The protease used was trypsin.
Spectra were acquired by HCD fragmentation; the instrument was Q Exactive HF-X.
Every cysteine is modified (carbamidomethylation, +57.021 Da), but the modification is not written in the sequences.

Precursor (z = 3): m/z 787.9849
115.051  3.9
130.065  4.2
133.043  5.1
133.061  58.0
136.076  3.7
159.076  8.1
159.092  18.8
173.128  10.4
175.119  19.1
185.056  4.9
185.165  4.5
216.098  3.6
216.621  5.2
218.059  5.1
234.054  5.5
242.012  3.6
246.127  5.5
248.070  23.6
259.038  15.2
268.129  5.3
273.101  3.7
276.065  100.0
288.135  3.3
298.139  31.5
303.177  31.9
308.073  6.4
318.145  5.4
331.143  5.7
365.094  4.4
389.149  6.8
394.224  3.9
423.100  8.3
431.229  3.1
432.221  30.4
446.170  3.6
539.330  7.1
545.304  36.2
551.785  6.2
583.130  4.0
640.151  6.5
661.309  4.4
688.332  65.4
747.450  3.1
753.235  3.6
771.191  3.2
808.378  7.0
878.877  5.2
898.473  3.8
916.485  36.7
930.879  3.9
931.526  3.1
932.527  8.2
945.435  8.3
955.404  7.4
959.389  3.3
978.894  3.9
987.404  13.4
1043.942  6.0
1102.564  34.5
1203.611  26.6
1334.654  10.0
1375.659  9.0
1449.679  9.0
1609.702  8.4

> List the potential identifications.
DCLGCM[+15.9949]CDMTWEK[+114.0429]LEQR (secure, 99%)

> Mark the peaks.
C(cam) immonium at 133.043, W immonium at 159.092, y1 at 175.119, internal GC at 218.059, a2 at 248.070, b2 at 276.065, internal TW at 288.135, y2 at 303.177, internal CM[+15.9949] at 308.073, internal CLG at 331.143, internal GCM[+15.9949] at 365.094, b3 at 389.149, y5++ at 394.224, internal M[+15.9949]CD at 423.100, y3 at 432.221, b4 at 446.170, y4 at 545.304, y7++ at 551.785, internal CM[+15.9949]CD at 583.130, b6 at 753.235, y12++ at 878.877, y6-H2O at 898.473, y6 at 916.485, y14-CH4SO++ at 955.404, y14-NH3++ at 978.894, y14++ at 987.404, y15++ at 1043.942, y7 at 1102.564, y8 at 1203.611, y9 at 1334.654, y10 at 1449.679, y11 at 1609.702

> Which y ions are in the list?
y1, y2, y3, y4, y5, y6, y7, y8, y9, y10, y11, y12, y14 and y15.

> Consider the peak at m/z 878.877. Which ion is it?
At m/z 878.877 the ion is y12++, which denotes the last 12 residues (MCDMTWEKLEQR), charge 2+.